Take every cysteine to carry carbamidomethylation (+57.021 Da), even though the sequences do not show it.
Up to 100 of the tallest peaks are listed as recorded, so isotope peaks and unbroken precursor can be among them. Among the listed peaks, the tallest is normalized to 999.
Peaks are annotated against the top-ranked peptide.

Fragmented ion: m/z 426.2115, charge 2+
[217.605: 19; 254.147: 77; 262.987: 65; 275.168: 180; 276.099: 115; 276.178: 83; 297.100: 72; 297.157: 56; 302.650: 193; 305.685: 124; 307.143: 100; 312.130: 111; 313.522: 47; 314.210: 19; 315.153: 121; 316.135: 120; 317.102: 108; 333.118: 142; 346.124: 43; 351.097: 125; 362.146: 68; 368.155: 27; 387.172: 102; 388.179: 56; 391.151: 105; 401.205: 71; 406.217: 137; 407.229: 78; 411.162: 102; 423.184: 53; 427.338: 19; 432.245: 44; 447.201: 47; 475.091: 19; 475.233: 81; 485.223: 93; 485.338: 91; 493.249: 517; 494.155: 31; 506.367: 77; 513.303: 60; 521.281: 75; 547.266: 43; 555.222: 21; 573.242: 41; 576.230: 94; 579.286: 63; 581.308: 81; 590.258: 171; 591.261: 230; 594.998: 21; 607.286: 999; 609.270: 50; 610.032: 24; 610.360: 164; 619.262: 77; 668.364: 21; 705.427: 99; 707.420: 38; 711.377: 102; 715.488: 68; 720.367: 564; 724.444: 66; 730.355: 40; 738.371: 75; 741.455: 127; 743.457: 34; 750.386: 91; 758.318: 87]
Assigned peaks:
275.168	y(3)
406.217	y(4)
493.249	y(5)
607.286	y(6)
720.367	y(7)
475.233	y(5)-H2O
590.258	y(6)-NH3
276.099	internal SMG
Putative peptide: MLNSMGAK
Certainty: secure, 99%
Other candidates: nothing close
PTMs: none
Backbone bonds with an ion: 5 of 7
Protein match: UDP-N-acetylglucosamine 1-carboxyvinyltransferase (murA, A0A1M5KM26)
Position in protein: 206-213
Neutral mass: 850.408 Da
Order not shown by the fragments: G6-K8

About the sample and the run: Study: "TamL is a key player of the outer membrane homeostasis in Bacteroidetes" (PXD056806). Sample organism: Flavobacterium johnsoniae. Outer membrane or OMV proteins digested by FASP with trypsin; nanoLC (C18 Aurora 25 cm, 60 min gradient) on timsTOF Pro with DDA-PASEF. Recorded for this sample: medium: CYE medium. Protein digestion was performed with trypsin. Instrument used: timsTOF Pro.